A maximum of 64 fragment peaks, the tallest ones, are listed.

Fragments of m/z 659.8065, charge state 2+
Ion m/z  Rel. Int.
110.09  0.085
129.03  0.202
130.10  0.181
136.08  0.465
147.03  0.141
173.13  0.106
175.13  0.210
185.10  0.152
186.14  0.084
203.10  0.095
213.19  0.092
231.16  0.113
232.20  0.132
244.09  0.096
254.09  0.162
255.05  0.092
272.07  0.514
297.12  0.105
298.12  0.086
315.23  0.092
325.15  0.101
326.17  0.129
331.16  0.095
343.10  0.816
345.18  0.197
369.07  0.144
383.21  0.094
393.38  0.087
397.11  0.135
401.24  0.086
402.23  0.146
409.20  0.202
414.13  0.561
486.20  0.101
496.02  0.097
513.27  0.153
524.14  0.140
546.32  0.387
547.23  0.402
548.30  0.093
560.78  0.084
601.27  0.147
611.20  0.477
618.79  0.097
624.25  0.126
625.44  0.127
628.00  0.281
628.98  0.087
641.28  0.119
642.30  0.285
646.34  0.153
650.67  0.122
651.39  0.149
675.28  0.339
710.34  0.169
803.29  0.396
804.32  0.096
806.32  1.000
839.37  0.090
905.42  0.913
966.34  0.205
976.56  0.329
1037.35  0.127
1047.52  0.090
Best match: (+42.01)-DNAAVMEGSAVGR
Confidence in the match: tentative
Observed mass: 1317.598 Da
Peak identities: 175.13: y1+, 232.20: y2+, 331.16: y3+, 402.23: y4+, 546.32: y6+, 675.28: y7+, 806.32: y8+, 905.42: y9+, 976.56: y10+, 1047.52: y11+, 272.07: b2+, 343.10: b3+, 414.13: b4+, 513.27: b5+, 254.09: b2-H2O+, 325.15: b3-H2O+, 326.17: b3-NH3+, 397.11: b4-NH3+, 244.09: a2+, 650.67: p-H2O++

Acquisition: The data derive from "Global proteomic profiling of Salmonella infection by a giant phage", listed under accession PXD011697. Taxonomy: Salmonella phage SPN3US. Conditions of this sample: material: cells; medium: M9CA medium with glucose. The protein sample was treated with trypsin for digestion. Instrument of acquisition: Orbitrap Fusion Lumos. MS2 resolution: low (0.5 m/z tolerance).